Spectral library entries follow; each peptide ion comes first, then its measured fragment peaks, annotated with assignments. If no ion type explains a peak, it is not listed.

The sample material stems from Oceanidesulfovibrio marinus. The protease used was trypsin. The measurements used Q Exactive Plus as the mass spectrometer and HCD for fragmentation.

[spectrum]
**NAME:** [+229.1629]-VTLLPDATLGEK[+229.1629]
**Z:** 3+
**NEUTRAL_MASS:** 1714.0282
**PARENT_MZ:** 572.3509
Product m/z | height | Annotation
--- | --- | ---
1040.6195 | 51 | b8
1022.6078 | 121 | b8-H2O
939.5699 | 76 | b7
868.5332 | 110 | b6
776.4692 | 44 | y5
675.4225 | 151 | y4
656.4535 | 832 | b4
628.4591 | 28 | a4
562.3389 | 999 | y3
544.3260 | 43 | y3-H2O
543.3693 | 282 | b3
515.3743 | 20 | a3
505.3172 | 170 | y2
487.3064 | 22 | y2-H2O
430.2851 | 54 | b2
385.1709 | 45 | internal-PDAT
376.2749 | 321 | y1
329.2378 | 45 | b1
301.2426 | 22 | a1
284.1235 | 155 | internal-PDA
230.1698 | 175 | cleaved tag
215.1384 | 33 | internal-TL
213.0867 | 303 | internal-PD
197.1280 | 22 | internal-TL-H2O
187.1440 | 60 | internal-TL-CO
185.0918 | 30 | internal-PD-CO
171.1125 | 25 | internal-LG
102.0552 | 21 | imm(E)
Assignment confidence: 99%

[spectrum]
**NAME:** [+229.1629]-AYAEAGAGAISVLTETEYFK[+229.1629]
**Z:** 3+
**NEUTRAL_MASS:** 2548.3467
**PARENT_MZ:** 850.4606
Product m/z | height | Annotation
--- | --- | ---
1446.7716 | 82 | y10 iso1
1445.7665 | 75 | y10
1403.7727 | 61 | b13
1290.6873 | 58 | b12
1272.6741 | 120 | b12-H2O
1259.6703 | 222 | y8
1241.6637 | 68 | y8-H2O
1191.6208 | 128 | b11
1173.6095 | 218 | b11-H2O
1146.5868 | 422 | y7
1128.5767 | 78 | y7-H2O
1104.5876 | 257 | b10
1045.5387 | 262 | y6
991.5038 | 704 | b9
920.4656 | 334 | b8
916.4963 | 533 | y5
863.4453 | 317 | b7
815.4484 | 357 | y4
792.4072 | 209 | b6
774.3973 | 80 | b6-H2O
735.3859 | 185 | b5
686.4066 | 838 | y3
664.3500 | 144 | b4
535.3079 | 70 | b3
523.3434 | 887 | y2
376.2748 | 999 | y1
231.0971 | 125 | internal-TE
230.1698 | 259 | cleaved tag
215.1385 | 93 | internal-LT
213.0865 | 76 | internal-TE-H2O
201.1233 | 55 | internal-IS
197.1282 | 79 | internal-LT-H2O
187.1075 | 89 | internal-SV
183.1125 | 73 | internal-IS-H2O
136.0755 | 124 | imm(Y)
120.0808 | 77 | imm(F)
Assignment confidence: 99%

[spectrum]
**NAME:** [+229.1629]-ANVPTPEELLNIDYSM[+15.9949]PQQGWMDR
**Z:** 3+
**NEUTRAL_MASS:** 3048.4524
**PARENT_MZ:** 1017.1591
Product m/z | height | Annotation
--- | --- | ---
1692.7397 | 43 | y14-CH4SO
1635.8809 | 38 | b13
1529.6132 | 121 | y12
1520.8497 | 42 | b12
1465.6150 | 123 | y12-CH4SO
1414.5842 | 70 | y11
1407.7683 | 78 | b11
1350.5874 | 65 | y11-CH4SO
1293.7252 | 151 | b10
1251.5250 | 130 | y10
1187.5255 | 111 | y10-CH4SO
1180.6399 | 240 | b9
1164.4915 | 100 | y9
1100.4929 | 57 | y9-CH4SO
1067.5564 | 450 | b8
995.8245 | 59 | precursor-CH4SO+++
938.5154 | 121 | b7
792.3449 | 125 | y6
712.4185 | 999 | b5
696.3546 | 71 | internal-PEELLN
694.4071 | 83 | b5-H2O
684.4221 | 39 | a5
667.3312 | 56 | internal-PTPEEL
664.2867 | 268 | y5
607.2654 | 76 | y4
582.3147 | 66 | internal-PEELL
554.2451 | 125 | internal-PTPEE
514.3182 | 811 | b3
509.2319 | 141 | y8++
486.3233 | 125 | a3
469.2287 | 133 | internal-PEEL
456.2434 | 42 | internal-LNID
421.1857 | 260 | y3
415.2495 | 120 | b2
356.1446 | 637 | internal-PEE
354.1765 | 110 | internal-PQQ
343.1607 | 86 | internal-NID
341.2177 | 71 | internal-LLN
328.1495 | 51 | internal-TPE
290.1454 | 146 | y2
228.1340 | 188 | internal-LN
227.1024 | 178 | internal-PE
226.1184 | 113 | internal-PQ
200.1391 | 95 | internal-LN-CO
199.1074 | 49 | internal-PT
175.1188 | 290 | y1
136.0756 | 112 | imm(Y)
102.0554 | 39 | imm(E)
Assignment confidence: 99%

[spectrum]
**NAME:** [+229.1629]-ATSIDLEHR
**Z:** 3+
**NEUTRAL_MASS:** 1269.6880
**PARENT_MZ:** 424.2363
Product m/z | height | Annotation
--- | --- | ---
717.3968 | 338 | b5
669.3304 | 459 | y5
651.3184 | 45 | y5-H2O
602.3702 | 124 | b4
574.3748 | 70 | a4
554.3034 | 305 | y4
489.2861 | 999 | b3
471.2755 | 243 | b3-H2O
461.2910 | 141 | a3
441.2195 | 336 | y3
402.2538 | 200 | b2
384.2434 | 64 | b2-H2O
335.1685 | 64 | y5++
312.1770 | 627 | y2
301.2067 | 107 | b1
295.1509 | 67 | y2-NH3
294.1666 | 41 | y2-H2O
277.6555 | 102 | y4++
273.2118 | 200 | a1
230.1698 | 261 | cleaved tag
229.1180 | 59 | internal-ID
212.1086 | 59 | y3-H2O++
201.1231 | 146 | internal-SI
175.1187 | 605 | y1
173.1282 | 45 | internal-SI-CO
158.0922 | 86 | y1-NH3
156.5924 | 100 | y2++
112.0870 | 70 | imm(R-NH3)
110.0714 | 304 | imm(H)
102.0552 | 103 | imm(E)
Assignment confidence: 99%